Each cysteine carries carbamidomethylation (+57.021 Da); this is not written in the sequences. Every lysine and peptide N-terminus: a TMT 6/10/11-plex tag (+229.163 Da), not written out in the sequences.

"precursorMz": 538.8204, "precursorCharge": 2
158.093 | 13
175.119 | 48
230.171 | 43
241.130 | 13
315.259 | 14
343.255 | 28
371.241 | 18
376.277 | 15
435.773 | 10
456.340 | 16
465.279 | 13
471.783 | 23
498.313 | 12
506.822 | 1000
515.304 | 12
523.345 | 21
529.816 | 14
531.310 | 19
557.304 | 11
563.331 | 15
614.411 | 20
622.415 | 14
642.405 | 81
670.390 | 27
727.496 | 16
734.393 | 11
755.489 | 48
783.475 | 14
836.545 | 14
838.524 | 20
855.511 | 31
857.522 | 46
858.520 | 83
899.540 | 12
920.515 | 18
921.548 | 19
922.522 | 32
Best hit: LLGELM(+15.99)R
Match confidence: highly likely
Modifications: oxidation on M6
Calculated mass: 1075.6263 Da
Share of listed intensity explained: 77%
Precursor neutral mass: 1075.626 Da
Order not fixed by the main ion series: G3-E4
Marked peaks: 506.822 is prec-CH4SO++, 642.405 is b4, 755.489 is b5, 175.119 is y1, 230.171 is whole tag, 343.255 is b1, 670.390 is y6-CH4SO, 614.411 is a4, 838.524 is b6-CH4SO, 371.241 is y3-CH4SO, 456.340 is b2, 727.496 is a5, 529.816 is prec-H2O++, 315.259 is a1, 158.093 is y1-NH3, 734.393 is y6, 557.304 is y5-CH4SO

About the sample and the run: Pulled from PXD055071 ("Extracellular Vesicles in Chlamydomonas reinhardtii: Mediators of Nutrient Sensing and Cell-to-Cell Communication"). The sample was sourced from Chlamydomonas reinhardtii. Cleavage enzyme: trypsin. Setup: Orbitrap Fusion, HCD.